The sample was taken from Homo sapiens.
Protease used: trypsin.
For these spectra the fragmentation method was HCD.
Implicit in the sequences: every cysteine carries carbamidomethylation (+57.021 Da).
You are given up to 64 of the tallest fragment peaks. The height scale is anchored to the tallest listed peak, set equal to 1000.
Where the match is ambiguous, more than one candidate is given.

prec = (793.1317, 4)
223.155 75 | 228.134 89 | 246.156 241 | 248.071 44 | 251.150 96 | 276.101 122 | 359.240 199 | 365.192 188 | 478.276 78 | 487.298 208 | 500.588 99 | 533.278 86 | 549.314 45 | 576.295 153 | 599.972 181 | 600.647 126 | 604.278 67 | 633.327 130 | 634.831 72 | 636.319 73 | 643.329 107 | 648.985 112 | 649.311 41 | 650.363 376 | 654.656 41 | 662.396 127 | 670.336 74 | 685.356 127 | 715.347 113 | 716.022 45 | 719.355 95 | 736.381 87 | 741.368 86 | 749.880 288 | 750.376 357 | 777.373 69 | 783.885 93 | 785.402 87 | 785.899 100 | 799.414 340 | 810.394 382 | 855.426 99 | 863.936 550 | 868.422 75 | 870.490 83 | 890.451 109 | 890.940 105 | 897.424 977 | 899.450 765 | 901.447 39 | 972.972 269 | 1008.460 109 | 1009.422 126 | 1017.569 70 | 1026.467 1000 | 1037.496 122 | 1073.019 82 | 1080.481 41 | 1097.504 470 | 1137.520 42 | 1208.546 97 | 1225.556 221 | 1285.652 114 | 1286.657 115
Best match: VQHLALHAFHNTEVEAM(ox)QAESCYQLAR, 99%
Modified residues: oxidation on M17; Formula: C136H209N41O43S2; Calculated monoisotopic mass: 3168.4869 Da; Intensity explained: 81%; Backbone bonds with an ion: 22 of 26; Protein match: RNA polymerase-associated protein CTR9 homolog (CTR9, Q6PD62); Residues: 288-314; Taxon: Homo sapiens; Measured neutral mass: 3168.498 Da
Peak identities: 223.155 is int. HL-CO; 228.134 is b2; 246.156 is y2; 248.071 is int. SC; 251.150 is int. HL; 276.101 is int. M(ox)Q; 359.240 is y3; 365.192 is b3; 478.276 is b4; 487.298 is y4; 533.278 is b14+++; 549.314 is b5; 576.295 is b15+++; 599.972 is b16+++; 604.278 is y10-H2O++; 634.831 is b11++; 648.985 is b17+++; 650.363 is y5; 662.396 is b6; 685.356 is b12++; 715.347 is b19+++; 741.368 is b13-NH3++; 749.880 is b13++; 750.376 is b13++ 13C; 799.414 is b14++; 810.394 is y6; 855.426 is b15-NH3++; 863.936 is b15++; 870.490 is b8; 890.451 is b16-H2O++; 890.940 is b16-NH3++; 897.424 is y7; 899.450 is b16++; 972.972 is b17++; 1017.569 is b9; 1026.467 is y8; 1080.481 is y9-NH3; 1097.504 is y9; 1208.546 is y10-NH3; 1225.556 is y10